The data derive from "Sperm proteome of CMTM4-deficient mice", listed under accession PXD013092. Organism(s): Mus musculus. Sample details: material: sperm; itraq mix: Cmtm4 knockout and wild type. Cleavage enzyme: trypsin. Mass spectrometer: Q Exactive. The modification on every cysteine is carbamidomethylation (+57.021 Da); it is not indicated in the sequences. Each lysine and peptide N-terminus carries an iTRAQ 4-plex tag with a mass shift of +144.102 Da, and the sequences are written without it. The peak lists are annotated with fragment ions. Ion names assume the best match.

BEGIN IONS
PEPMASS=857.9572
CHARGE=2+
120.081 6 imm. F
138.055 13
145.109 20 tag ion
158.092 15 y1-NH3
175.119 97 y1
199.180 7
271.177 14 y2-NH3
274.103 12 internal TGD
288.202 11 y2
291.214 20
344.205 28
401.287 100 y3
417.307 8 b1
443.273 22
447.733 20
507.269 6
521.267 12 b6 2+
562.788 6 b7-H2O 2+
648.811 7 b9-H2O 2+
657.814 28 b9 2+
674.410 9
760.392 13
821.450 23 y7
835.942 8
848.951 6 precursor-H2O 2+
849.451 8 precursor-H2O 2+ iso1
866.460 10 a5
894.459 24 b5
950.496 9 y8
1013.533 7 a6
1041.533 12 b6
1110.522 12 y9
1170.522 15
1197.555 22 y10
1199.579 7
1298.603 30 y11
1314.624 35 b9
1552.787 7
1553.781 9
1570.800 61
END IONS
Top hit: KTSCEFTGDILR
Reliability: 99%
Bonds covered: 9 of 11; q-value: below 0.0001; Protein: V-type proton ATPase subunit B, brain isoform (Atp6v1b2, P62814)